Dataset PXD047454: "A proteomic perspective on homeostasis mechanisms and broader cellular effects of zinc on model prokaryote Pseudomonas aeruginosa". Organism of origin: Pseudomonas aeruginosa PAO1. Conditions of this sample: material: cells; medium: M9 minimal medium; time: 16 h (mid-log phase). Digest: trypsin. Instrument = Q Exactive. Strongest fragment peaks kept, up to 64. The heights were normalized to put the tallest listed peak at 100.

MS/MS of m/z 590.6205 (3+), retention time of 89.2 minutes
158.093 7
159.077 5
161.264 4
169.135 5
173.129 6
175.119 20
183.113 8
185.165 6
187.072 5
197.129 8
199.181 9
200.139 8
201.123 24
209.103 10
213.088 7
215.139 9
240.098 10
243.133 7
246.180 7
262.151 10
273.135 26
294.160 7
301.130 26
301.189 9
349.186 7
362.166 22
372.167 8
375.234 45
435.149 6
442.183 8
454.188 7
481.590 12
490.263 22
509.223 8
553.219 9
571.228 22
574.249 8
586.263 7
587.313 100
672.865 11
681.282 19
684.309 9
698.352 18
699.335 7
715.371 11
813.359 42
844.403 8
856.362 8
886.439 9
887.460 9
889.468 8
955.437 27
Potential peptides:
1. TC[Carbamidomethyl]HTAIELEQPDISR (prob. 99%)
Mods: carbamidomethylation on C2; Formula: C73H120N22O27S; Mass error: -1.0 ppm; Intensity explained: 54%; Cleavages seen: 9 of 14; Protein: Transcriptional regulator np20 (np20, Q9HT74); Protein's organism: Pseudomonas aeruginosa; Stretches of unproven order: T1-A5, L8-E9
Fragment matches: y1-NH3+ at 158.093 | int(IS-CO) at 173.129 | y1+ at 175.119 | int(IS-H2O) at 183.113 | int(IS) at 201.123 | int(PD) at 213.088 | int(IE-CO) at 215.139 | int(IE) at 243.133 | y2+ at 262.151 | y5++ at 294.160 | y6-H2O++ at 349.186 | y3+ at 375.234 | y4+ at 490.263 | b5-H2O+ at 553.219 | b5+ at 571.228 | y5+ at 587.313 | b6+ at 684.309 | y6-NH3+ at 698.352 | y6+ at 715.371 | b7+ at 813.359